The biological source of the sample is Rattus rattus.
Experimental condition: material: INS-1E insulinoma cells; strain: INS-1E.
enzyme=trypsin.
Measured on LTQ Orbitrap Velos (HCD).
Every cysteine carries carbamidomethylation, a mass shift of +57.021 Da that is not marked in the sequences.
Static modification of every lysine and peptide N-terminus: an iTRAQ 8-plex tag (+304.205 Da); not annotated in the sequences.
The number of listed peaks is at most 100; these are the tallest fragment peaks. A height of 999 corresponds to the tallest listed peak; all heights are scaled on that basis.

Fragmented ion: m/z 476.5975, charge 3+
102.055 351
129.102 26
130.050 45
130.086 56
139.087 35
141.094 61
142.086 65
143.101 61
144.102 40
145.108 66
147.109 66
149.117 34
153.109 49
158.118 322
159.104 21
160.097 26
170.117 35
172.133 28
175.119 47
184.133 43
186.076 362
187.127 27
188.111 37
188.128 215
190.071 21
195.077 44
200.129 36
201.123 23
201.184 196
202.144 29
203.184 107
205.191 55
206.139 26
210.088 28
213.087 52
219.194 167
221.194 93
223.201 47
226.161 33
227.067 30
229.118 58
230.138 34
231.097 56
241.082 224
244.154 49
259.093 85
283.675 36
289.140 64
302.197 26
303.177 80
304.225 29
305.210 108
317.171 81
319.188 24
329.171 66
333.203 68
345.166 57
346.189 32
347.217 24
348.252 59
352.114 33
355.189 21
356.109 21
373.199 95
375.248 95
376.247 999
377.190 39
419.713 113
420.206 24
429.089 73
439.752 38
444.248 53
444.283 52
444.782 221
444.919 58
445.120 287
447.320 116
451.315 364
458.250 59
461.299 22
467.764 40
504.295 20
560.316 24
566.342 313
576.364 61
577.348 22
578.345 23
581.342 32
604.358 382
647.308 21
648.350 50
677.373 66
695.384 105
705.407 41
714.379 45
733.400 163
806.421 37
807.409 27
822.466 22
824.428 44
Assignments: immonium E (102.055), y(1)++ (226.161), y(2)++ (283.675), cleaved tag (305.210), a(1)+ (348.252), b(1)+ (376.247), a(2)+ (447.320), y(1)+ (451.315), y(2)+ (566.342), a(3)+ (576.364), b(3)+ (604.358), y(3)-H2O+ (677.373), y(3)+ (695.384), a(4)+ (705.407), b(4)+ (733.400), y(4)-H2O+ (806.421), y(4)+ (824.428)
Top candidate: AVEEEDK - 98%
Modifications: only the fixed ones; Monoisotopic mass: 1426.7765 Da; Explained intensity: 38%; Residues the ladder does not order: V2-E3